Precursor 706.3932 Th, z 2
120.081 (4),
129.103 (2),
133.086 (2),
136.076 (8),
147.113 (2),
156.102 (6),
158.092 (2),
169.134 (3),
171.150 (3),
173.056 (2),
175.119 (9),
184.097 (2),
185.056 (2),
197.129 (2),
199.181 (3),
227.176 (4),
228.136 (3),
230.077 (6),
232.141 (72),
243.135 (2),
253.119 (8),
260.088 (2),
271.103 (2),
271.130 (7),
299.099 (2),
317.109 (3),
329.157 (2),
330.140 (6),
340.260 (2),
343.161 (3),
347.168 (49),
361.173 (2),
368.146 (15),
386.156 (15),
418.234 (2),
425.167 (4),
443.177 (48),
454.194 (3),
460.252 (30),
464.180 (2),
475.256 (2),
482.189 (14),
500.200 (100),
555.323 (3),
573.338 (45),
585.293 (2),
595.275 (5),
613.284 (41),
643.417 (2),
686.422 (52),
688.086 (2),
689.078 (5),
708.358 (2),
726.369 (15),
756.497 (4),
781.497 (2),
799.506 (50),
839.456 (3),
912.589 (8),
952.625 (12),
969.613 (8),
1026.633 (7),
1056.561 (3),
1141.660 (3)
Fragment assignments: no ion series assigned
Best candidate: none found
Observed mass: 1410.772 Da

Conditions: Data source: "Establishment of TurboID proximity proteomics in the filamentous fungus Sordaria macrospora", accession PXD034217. The sample comes from Sordaria macrospora. Proteins were cut into peptides with trypsin. Which instrument? Q Exactive HF. The peak lists were processed by MaxQuant, which moves fragments of known charge to their 1+ m/z.